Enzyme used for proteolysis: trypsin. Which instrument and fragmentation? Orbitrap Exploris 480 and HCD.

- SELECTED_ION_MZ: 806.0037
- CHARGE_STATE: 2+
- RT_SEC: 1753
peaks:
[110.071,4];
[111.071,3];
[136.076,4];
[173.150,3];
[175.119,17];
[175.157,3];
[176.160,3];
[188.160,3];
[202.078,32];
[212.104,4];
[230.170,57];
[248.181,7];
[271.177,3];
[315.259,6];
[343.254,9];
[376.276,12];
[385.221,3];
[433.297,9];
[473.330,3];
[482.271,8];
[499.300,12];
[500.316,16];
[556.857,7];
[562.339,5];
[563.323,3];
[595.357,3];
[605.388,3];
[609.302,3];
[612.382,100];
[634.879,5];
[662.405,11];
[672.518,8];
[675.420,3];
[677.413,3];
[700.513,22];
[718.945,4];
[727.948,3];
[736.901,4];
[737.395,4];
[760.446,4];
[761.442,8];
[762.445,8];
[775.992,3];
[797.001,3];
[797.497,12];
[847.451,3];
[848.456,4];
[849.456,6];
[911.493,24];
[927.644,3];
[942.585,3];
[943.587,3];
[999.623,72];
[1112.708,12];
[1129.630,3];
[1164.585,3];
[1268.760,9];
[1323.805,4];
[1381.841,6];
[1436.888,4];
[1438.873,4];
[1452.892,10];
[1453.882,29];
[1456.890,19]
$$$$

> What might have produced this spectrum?
(tmt)-LK(tmt)PSDIPNLR 99%

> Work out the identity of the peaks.
* 175.119 = y1
* 212.104 = int PN
* 230.170 = tag ion
* 271.177 = y2-NH3
* 315.259 = a1
* 343.254 = b1
* 385.221 = y3-NH3
* 482.271 = y4-NH3
* 499.300 = y4
* 500.316 = b5++
* 556.857 = b6++
* 595.357 = y5-NH3
* 605.388 = b7++
* 612.382 = y5
* 634.879 = y9++
* 662.405 = b8++
* 672.518 = a2
* 700.513 = b2
* 718.945 = b9++
* 797.001 = prec-H2O++
* 797.497 = prec-NH3++
* 911.493 = y8
* 999.623 = b5
* 1112.708 = b6
* 1268.760 = y9
* 1323.805 = b8
* 1436.888 = b9

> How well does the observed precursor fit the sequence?
The deviation from the calculated m/z of 806.0033 is +0.5 ppm.

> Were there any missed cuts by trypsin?
Zero missed sites.

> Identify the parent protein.
Cell division ATP-binding protein FtsE (EG352_12800, A0AAD1DV90, Chryseobacterium indologenes), residues 78 to 87; it is shared, with other genes numbering 1.

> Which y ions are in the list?
y1, y4, y5, y8 and y9.